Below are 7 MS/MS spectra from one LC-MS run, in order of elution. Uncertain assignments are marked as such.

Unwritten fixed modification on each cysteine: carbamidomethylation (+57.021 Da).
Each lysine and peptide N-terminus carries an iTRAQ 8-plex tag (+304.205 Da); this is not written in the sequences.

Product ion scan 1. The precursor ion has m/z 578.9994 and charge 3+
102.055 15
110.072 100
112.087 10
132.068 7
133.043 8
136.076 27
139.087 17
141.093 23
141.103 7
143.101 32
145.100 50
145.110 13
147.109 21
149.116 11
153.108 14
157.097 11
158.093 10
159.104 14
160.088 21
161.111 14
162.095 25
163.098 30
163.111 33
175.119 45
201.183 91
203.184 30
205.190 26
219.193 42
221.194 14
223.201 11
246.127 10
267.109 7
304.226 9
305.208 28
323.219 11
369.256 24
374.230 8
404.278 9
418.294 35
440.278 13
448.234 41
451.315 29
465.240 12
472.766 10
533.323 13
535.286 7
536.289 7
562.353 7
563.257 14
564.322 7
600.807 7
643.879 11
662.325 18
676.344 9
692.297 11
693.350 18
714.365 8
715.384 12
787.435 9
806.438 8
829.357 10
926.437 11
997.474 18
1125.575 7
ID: KASYLDCIR at M+1 99%
Assignments: immonium R-NH3 at 112.087; immonium C(cam) at 133.043; immonium Y at 136.076; y1-NH3 at 158.093; y1 at 175.119; b1^2+ at 369.256; y3 at 448.234; y4 at 563.257; b6^2+ at 643.879; y5 at 676.344; b7-NH3^2+ at 715.384; y7 at 926.437; y8 at 997.474

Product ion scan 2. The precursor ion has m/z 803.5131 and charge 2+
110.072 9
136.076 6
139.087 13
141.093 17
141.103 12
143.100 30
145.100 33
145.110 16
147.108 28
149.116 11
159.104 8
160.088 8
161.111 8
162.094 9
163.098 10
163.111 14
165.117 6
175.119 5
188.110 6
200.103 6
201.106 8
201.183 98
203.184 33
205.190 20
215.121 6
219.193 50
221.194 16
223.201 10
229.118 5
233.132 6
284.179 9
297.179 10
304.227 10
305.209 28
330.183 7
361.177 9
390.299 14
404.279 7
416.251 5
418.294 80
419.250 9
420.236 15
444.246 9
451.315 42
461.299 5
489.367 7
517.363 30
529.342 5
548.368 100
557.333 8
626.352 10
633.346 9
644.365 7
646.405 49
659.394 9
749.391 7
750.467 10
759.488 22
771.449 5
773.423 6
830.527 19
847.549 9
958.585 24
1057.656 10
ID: LVEIAQVPK at M+1 99%
Assignments: cleaved tag at 305.209; a1 at 390.299; b1 at 418.294; y1 at 451.315; a2 at 489.367; b2 at 517.363; y2 at 548.368; b3 at 646.405; b4 at 759.488; b5 at 830.527; b6 at 958.585; b7 at 1057.656

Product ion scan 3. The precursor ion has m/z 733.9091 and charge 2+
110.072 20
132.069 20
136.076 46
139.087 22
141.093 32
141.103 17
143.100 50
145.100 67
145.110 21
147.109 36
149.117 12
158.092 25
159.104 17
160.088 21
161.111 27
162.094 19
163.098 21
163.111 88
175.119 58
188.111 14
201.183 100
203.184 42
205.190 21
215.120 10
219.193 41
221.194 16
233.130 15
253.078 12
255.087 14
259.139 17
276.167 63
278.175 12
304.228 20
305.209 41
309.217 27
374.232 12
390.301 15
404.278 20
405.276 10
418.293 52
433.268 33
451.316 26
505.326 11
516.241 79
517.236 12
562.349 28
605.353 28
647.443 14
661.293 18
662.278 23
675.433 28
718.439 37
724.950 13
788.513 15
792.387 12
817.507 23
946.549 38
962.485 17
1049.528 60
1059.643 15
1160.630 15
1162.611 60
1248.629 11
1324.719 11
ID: ISGLIYE(-h2o)ETR 45%; ISGLIYEE(-h2o)TR 45%
Too few site-determining ions to place the modification firmly.
Assignments, taking the likeliest candidate: immonium Y at 136.076; y1-NH3 at 158.092; y1 at 175.119; y2-NH3 at 259.139; y2 at 276.167; a1 at 390.301; b1 at 418.293; b2 at 505.326; y4 at 516.241; b3 at 562.349; y5-H2O at 661.293; y5-NH3 at 662.278; b4 at 675.433; b5 at 788.513; y6 at 792.387; y8 at 962.485; y9 at 1049.528

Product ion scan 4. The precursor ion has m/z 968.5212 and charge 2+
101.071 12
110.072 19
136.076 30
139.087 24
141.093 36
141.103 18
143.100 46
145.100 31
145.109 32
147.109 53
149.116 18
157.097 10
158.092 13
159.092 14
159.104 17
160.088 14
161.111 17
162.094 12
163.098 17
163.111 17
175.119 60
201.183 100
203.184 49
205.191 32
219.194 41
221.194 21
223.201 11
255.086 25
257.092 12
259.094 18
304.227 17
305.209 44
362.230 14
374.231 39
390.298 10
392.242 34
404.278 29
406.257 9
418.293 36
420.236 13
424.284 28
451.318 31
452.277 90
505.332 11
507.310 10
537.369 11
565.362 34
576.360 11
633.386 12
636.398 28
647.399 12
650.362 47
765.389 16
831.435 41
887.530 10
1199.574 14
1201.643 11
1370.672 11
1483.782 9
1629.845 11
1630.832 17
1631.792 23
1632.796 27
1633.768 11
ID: FIAVGYVDDTQFVR at M+2 99%
Assignments: immonium Q at 101.071; immonium Y at 136.076; y1-NH3 at 158.092; y1 at 175.119; a1 at 424.284; b1 at 452.277; a2 at 537.369; b2 at 565.362; b3 at 636.398; y5 at 650.362; y6 at 765.389; y10 at 1199.574

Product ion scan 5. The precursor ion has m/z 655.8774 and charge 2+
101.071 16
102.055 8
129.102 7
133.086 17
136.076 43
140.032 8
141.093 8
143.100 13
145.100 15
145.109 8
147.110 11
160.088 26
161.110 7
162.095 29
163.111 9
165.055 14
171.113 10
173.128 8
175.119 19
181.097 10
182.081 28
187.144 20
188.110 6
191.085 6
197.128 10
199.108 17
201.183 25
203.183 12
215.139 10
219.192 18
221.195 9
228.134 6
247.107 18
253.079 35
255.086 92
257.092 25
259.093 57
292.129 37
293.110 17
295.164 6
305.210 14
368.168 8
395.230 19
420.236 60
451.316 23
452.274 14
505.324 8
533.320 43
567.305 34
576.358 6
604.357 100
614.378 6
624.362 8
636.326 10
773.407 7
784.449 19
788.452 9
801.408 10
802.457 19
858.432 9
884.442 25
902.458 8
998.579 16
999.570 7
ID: DIAPTLTLY 99%
Assignments: immonium Y at 136.076; y1 at 182.081; y2 at 295.164; cleaved tag at 305.210; b1 at 420.236; a2 at 505.324; b2 at 533.320; a3 at 576.358; b3 at 604.357; b5-H2O at 784.449; b5 at 802.457; b7-H2O at 998.579

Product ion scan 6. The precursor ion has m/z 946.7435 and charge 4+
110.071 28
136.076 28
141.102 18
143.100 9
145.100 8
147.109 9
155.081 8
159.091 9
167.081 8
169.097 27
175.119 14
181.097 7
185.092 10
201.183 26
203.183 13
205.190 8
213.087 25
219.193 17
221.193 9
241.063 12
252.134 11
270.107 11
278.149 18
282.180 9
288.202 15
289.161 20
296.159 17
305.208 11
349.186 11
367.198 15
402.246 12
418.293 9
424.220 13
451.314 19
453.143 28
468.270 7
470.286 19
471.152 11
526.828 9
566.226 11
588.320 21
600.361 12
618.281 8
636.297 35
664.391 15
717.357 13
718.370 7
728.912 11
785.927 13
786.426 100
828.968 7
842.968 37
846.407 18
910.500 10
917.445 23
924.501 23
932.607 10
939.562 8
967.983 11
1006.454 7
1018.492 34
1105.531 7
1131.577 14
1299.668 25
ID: KSDLFQEDLYPPTAGPDPALTAEEWLGGR at M+2 99%
Assignments: immonium Y at 136.076; internal-PA-CO at 141.102; internal-GP at 155.081; immonium W at 159.091; internal-PA at 169.097; y1 at 175.119; internal-PD-CO at 185.092; internal-PD at 213.087; internal-GPD at 270.107; internal-PPT-H2O at 278.149; internal-PAL at 282.180; y3 at 289.161; internal-PPT at 296.159; internal-PPTA at 367.198; y4 at 402.246; internal-PPTAG at 424.220; b3^2+ at 470.286; b4^2+ at 526.828; y5 at 588.320; b5^2+ at 600.361; b6^2+ at 664.391; y6 at 717.357; b7^2+ at 728.912; b8^2+ at 786.426; b9^2+ at 842.968; y7 at 846.407; y8 at 917.445; b10^2+ at 924.501; b3 at 939.562; y19^2+ at 967.983; y9 at 1018.492; y10 at 1131.577; y12 at 1299.668

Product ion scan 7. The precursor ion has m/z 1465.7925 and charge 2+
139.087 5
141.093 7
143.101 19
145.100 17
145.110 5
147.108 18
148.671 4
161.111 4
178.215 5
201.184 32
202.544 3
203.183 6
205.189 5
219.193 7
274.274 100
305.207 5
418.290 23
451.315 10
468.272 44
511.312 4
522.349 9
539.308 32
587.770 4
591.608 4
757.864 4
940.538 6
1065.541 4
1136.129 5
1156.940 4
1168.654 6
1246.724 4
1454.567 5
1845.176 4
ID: YAPTEAQLNAVDALIDSMSLAK at M+1 90%
Assignments: y1 at 451.315; b1 at 468.272; a2 at 511.312; y2 at 522.349; b2 at 539.308; y6 at 940.538; b7 at 1065.541; y8 at 1168.654

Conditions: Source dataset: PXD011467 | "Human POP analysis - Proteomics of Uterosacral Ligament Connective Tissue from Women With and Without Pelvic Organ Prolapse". organism=Homo sapiens. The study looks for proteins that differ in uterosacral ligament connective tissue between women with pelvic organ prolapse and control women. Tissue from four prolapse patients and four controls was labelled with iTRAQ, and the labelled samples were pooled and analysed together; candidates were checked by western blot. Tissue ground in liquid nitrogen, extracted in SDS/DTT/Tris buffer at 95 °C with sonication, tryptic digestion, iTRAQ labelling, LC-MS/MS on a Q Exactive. Conditions of this sample: material: uterosacral ligament connective tissue. The peptides come from proteins digested with trypsin. The spectra were recorded on Q Exactive.